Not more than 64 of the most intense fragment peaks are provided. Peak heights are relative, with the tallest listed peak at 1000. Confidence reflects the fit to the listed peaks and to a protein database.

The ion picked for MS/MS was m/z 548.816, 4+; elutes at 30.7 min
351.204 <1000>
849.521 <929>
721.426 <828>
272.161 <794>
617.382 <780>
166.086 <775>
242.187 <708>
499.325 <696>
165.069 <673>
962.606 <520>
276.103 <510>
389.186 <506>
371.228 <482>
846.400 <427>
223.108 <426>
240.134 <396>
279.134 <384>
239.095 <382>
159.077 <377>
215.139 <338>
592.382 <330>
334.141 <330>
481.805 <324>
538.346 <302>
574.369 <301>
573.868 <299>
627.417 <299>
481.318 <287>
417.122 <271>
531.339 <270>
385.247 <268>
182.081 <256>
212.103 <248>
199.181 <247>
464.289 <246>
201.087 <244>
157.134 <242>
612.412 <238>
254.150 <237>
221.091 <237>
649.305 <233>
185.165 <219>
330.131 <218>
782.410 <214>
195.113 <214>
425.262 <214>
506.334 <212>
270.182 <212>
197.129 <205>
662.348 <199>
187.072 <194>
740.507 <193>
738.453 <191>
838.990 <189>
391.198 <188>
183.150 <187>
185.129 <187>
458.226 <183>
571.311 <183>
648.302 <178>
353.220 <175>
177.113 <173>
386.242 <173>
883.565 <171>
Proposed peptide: M(ox)QIKAEEISAIIKEKIKGF
P(correct): 99%
Elemental formula: C99H170N24O29S; Monoisotopic mass: 2191.2286 Da; Share of listed intensity explained: 57%; Bonds covered: 15 of 18; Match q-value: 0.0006; Protein: ATP synthase subunit alpha (atpA, A0A0K2G725); Location: 1-19
Assignments:
166.086  y1
212.103  b2-CH4SO
223.108  y2
254.150  int(ISA-H2O)
272.161  int(ISA)
276.103  b2
330.131  int(AEE)
351.204  y3
353.220  int(IKE-H2O)
371.228  int(IKE)
385.247  int(ISAI)
386.242  int(KEK)
389.186  b3
425.262  y7^2+
458.226  int(KAEE)
464.289  y4
481.805  y8^2+
499.325  int(IKEK)
538.346  y9^2+
573.868  y10^2+
574.369  y10^2+ M+1
592.382  y5
617.382  y11^2+
721.426  y6
738.453  y13^2+
782.410  b7-CH4SO
846.400  b7
849.521  y7
962.606  y8

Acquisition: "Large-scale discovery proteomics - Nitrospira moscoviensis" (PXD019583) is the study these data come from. Sample source (organism): Nitrospira moscoviensis. Deep discovery proteomics of the nitrite-oxidizing bacterium Nitrospira moscoviensis grown on nitrite in a membrane bioreactor, to confirm expression of a genome-scale metabolic model. A soluble/whole-cell protein digest was split into 8 high pH reversed-phase fractions, and a membrane protein fraction was digested with five protease schemes; each was injected in duplicate. Sample conditions: strain: M-1; genome: NZ_CP011801.1; material: cells; medium: NOB mineral salts medium with nitrite; setting: membrane bioreactor, steady state; extract: membrane protein fraction (DDM solubilised). Protease for the digest: chymotrypsin. The mass spectrometer used for acquisition was Q Exactive.